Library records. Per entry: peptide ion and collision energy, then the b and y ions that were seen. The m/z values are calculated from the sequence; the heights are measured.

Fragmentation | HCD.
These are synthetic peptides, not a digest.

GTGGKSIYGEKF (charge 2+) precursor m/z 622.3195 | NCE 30
950.458 10000 b10
294.181 7500 y2
543.285 6201 y10^2
764.394 4099 b8
843.425 3999 y7
1085.563 3501 y10
480.245 3401 y4
643.309 3201 y5
601.330 2700 b7
159.076 2300 b2
401.214 2300 b5
593.809 2000 y11^2
821.415 1500 b9
166.086 1200 y1
423.224 1100 y3
273.119 1000 b4
488.246 900 b6
514.774 900 y9^2
756.393 800 y6

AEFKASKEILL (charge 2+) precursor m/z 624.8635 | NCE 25
559.316 10000 b10^2
524.824 7222 y9^2
502.774 5000 b9^2
1004.541 4443 b9
201.087 3889 b2
245.186 3889 y2
773.477 2778 y7
634.320 1666 b6
891.457 1666 b8
348.155 1111 b3
547.287 1111 b5
702.440 1111 y6
901.572 1111 y8
1048.640 1111 y9
132.102 555 y1
446.232 555 b8^2
451.289 555 y8^2

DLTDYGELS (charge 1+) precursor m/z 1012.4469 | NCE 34
229.118 10000 b2
445.193 5962 b4
330.166 4849 b3
665.278 2020 b6
794.320 1919 b7
608.256 1414 b5
219.134 1111 y2
568.261 404 y5
106.050 303 y1
907.404 202 b8
348.177 101 y3

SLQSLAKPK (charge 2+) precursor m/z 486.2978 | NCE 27
643.414 10000 y6
386.240 8398 y7^2
201.123 7500 b2
771.472 7402 y7
244.166 4800 y2
443.298 4600 y4
329.182 2700 b3
556.382 2400 y5
442.782 2100 y8^2
372.261 1899 y3
416.214 1100 b4
600.335 600 b6
529.298 500 b5
147.113 400 y1
825.483 200 b8

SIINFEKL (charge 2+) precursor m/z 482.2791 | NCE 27
763.435 10000 y6
650.351 4800 y5
201.123 4700 b2
260.197 1801 y2
536.308 1801 y4
389.239 900 y3
382.221 800 y6^2
314.207 500 b3
132.102 300 y1
428.250 200 b4
575.319 100 b5
704.361 100 b6
876.519 100 y7

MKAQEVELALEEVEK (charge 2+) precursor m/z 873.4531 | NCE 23
1486.764 10000 y13
260.143 9473 b2
1059.557 8945 y9
687.349 6841 b6
817.430 6841 y7
930.514 6313 y8
1158.625 6313 y10
1287.668 6313 y11
331.180 4211 b3
588.281 4211 b5
746.393 4211 y6
807.933 4211 y14^2
929.476 4211 b8
276.155 3684 y2
1000.513 3684 b9
504.266 3157 y4
1415.726 3157 y12
375.224 2632 y3
633.309 2632 y5
816.392 2632 b7
1113.597 2632 b10
147.113 2106 y1
459.238 2106 b4
686.345 1578 b12^2
1242.640 1578 b11
1371.682 1578 b12
1470.751 1053 b13
1599.793 1053 b14

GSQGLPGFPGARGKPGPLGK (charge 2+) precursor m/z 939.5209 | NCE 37
1435.817 10000 y15
1134.674 4399 y12
718.412 4199 y15^2
330.141 3899 b4
568.345 2700 y6
1310.696 1600 b14
1338.764 1200 y14
567.841 900 y12^2
273.119 800 b3
414.271 600 y4
471.293 600 y5
1605.922 500 y17
204.134 400 y2
443.225 400 b5
641.375 400 y13^2
753.462 400 y8
1037.621 400 y11
147.113 100 y1

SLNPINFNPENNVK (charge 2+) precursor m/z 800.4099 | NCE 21
643.330 10000 y11^2
700.362 9199 y6
1285.654 3799 y11
1075.517 2500 y9
814.405 2400 y7
315.166 1700 b3
961.474 1700 y8
201.123 1100 b2
525.303 800 b5
786.414 800 b7
900.457 700 b8
639.346 600 b6
147.113 500 y1
412.219 400 b4
360.224 300 y3
474.267 300 y4
1188.601 300 y10
1399.696 300 y12
1453.707 300 b13
246.181 200 y2
756.894 100 y13^2
1126.553 100 b10

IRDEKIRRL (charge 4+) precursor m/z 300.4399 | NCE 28
362.556 10000 y8^3
279.198 4199 y4^2
343.245 4099 y5^2
407.767 4099 y6^2
385.219 2800 b3
222.656 2300 y3^2
465.280 1200 y7^2
288.203 1000 y2
270.192 900 b2
356.553 700 b8^3
456.275 400 b7^2
193.113 300 b3^2

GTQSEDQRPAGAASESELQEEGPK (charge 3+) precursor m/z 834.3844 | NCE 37
301.187 10000 y3
1016.490 4700 y9
244.166 4500 y2
800.415 4299 y7
430.230 3999 y4
559.272 3999 y5
687.331 3501 y6
942.458 3301 y18^2
1108.009 2800 y21^2
1232.564 2000 y11
159.076 1899 b2
929.457 1899 y8
1145.532 1500 y10
902.396 1400 b8
999.972 1100 y19^2
1064.493 1000 y20^2
147.113 900 y1
878.429 800 y17^2
1303.601 800 y12
1070.486 700 b10
287.135 600 b3
1127.508 600 b11
1198.545 600 b12
1599.750 600 y16
374.167 500 b4
1269.582 500 b13
500.228 400 b9^2
1431.660 400 y14
503.210 300 b5
652.304 300 y12^2
1172.038 300 y22^2
1356.614 300 b14
535.747 200 b10^2
573.270 200 y10^2
635.295 200 b13^2
1129.494 200 b22^2
1374.638 200 y13

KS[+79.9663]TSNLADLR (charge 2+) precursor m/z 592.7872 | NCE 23
288.203 10000 y2
897.371 4600 b8
889.474 1300 y8
1056.472 1100 y9
474.267 600 y4
587.351 500 y5
296.101 400 b2
403.230 400 y3
788.426 400 y7
175.119 300 y1
598.223 300 b5
701.394 300 y6
711.307 300 b6
782.344 300 b7
1010.455 200 b9

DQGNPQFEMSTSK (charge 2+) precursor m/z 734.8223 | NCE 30
1054.487 10000 y9
244.093 4299 b2
527.747 2700 y9^2
829.376 2400 y7
1225.552 2400 y11
682.308 1500 y6
553.265 1400 y5
301.114 1100 b3
415.157 1000 b4
422.225 1000 y4
957.435 700 y8
234.145 500 y2
1168.530 500 y10
335.193 400 y3
147.113 300 y1